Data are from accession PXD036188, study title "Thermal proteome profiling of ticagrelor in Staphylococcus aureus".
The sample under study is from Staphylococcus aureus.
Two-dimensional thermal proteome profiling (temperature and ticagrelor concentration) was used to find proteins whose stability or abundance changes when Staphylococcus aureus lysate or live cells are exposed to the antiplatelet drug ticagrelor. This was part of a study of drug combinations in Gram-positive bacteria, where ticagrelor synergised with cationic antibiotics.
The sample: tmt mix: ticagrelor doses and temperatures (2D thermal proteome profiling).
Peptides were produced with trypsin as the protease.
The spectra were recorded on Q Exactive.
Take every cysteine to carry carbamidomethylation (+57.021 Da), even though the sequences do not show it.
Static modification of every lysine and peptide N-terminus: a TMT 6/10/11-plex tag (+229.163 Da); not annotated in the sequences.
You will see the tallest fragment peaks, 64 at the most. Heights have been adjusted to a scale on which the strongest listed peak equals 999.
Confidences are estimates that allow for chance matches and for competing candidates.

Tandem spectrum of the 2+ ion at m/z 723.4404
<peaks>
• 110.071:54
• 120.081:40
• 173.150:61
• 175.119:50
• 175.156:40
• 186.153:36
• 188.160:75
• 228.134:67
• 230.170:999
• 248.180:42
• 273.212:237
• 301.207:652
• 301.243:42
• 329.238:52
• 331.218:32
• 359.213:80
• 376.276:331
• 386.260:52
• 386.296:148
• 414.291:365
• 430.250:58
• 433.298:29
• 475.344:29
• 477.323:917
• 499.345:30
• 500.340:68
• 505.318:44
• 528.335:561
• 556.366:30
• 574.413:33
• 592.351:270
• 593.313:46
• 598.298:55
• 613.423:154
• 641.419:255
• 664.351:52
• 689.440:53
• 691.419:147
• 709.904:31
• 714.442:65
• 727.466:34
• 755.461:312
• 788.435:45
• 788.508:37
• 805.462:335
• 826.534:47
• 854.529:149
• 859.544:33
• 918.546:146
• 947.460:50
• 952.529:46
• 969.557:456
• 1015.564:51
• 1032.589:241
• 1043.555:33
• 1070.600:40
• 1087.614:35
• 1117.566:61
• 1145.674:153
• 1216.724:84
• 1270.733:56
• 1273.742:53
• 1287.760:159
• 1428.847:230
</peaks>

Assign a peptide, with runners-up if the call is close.
AININVDTK (0.99)

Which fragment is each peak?
228.134 -> int(IN), 230.170 -> intact tag, 273.212 -> a1, 301.207 -> b1, 376.276 -> y1, 386.296 -> a2, 414.291 -> b2, 477.323 -> y2, 500.340 -> a3, 528.335 -> b3, 592.351 -> y3, 613.423 -> a4, 641.419 -> b4, 691.419 -> y4, 714.442 -> precursor-H2O++, 727.466 -> a5, 755.461 -> b5, 788.435 -> y5-NH3, 805.462 -> y5, 826.534 -> a6, 854.529 -> b6, 918.546 -> y6, 952.529 -> b7-NH3, 969.557 -> b7, 1015.564 -> y7-NH3, 1032.589 -> y7, 1070.600 -> b8, 1145.674 -> y8

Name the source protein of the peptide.
MAP domain-containing protein (GZ130_12980, A0ABD6JJ91), residues 139 to 147; the same sequence is also encoded elsewhere (other genes: 8).

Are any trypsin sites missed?
Missed sites: 0.

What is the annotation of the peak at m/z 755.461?
Identity of m/z 755.461: b5 - the first 5 residues (AININ), charge 1+.

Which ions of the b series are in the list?
b1, b2, b3, b4, b5, b6, b7 and b8.